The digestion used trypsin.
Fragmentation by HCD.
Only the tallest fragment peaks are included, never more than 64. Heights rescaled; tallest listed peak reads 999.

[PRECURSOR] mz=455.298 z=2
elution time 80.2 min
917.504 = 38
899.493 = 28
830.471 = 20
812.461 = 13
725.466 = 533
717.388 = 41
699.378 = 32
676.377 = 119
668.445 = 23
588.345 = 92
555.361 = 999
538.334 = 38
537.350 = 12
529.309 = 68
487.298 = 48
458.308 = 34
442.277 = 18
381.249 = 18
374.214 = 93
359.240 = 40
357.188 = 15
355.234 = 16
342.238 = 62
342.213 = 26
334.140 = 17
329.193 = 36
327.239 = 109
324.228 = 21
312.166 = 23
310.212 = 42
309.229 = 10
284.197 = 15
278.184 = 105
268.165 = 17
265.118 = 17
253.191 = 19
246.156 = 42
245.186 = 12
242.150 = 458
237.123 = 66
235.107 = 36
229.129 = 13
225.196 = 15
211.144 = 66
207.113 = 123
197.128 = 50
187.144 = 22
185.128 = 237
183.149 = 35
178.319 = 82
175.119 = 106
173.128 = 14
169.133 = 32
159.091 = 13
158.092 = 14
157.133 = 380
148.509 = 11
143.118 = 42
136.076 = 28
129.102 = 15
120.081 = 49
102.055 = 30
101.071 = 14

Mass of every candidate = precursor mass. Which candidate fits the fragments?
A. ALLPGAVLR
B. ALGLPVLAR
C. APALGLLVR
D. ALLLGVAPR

Answer: B, ALGLPVLAR.

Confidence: very strong
Peak labels: y5 555.361; y7 725.466; b3 242.150; a2 157.133; b2 185.128; a4 327.239; y1 175.119; y5++ 278.184; int. LP 211.144; int. PV 197.128; int. LPV 310.212; y2 246.156; y3 359.240; y5-NH3 538.334; int. LP-CO 183.149; y4 458.308; int. PV-CO 169.133; y3-NH3 342.213; y6 668.445; int. LGLP 381.249; int. GLP 268.165; b4 355.234; int. LGL 284.197; y1-NH3 158.092; y2-NH3 229.129
Likely also present: SFFSLPGR (2+), giving b2 235.107; y3 329.193; y4 442.277; y5 529.309; y6 676.377